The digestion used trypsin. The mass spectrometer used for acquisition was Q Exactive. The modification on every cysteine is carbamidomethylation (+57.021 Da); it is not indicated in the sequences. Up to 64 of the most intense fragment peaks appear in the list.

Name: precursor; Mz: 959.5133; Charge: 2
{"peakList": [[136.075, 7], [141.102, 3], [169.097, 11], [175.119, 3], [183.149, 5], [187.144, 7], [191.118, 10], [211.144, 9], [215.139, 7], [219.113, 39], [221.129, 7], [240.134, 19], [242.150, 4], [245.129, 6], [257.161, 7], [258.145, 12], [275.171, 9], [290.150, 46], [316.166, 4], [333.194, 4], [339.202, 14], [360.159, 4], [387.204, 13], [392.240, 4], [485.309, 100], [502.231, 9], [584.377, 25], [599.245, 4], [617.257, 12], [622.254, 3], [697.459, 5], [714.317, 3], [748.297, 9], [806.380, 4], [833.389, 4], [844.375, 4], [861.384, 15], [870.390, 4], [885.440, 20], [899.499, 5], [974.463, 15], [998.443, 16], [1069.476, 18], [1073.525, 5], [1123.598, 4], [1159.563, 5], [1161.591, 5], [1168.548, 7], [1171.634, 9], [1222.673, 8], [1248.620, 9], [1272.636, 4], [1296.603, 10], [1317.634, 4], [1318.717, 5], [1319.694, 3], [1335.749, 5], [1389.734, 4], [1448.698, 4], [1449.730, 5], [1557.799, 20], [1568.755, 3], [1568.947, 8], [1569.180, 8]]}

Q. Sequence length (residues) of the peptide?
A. 18 amino acid residues.

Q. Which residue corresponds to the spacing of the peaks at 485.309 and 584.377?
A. For a gap of 99.068, the match is valine (V), with residue mass 99.068.

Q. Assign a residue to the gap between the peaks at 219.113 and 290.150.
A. Gap 71.037: alanine (A), residue mass 71.037.

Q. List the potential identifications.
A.
1) FAAAPAAFDDMLIVPLQK (confidence 99%)

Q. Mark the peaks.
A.
485.309 y4
290.150 b3
219.113 b2
584.377 y5
240.134 AAP internal
339.202 PLQ internal
387.204 PAAF internal
258.145 y2-NH3
617.257 PAAFDD internal
191.118 a2
1171.634 y10
502.231 PAAFD internal
275.171 y2
257.161 y2-H2O
1318.717 y11
697.459 y6
1389.734 y12
360.159 DML internal

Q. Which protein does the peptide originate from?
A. FG-GAP repeat protein (TPHV1_20059, A0A0B7GVG0, Treponema phagedenis), residues 700 to 717 (shared; other genes: 1).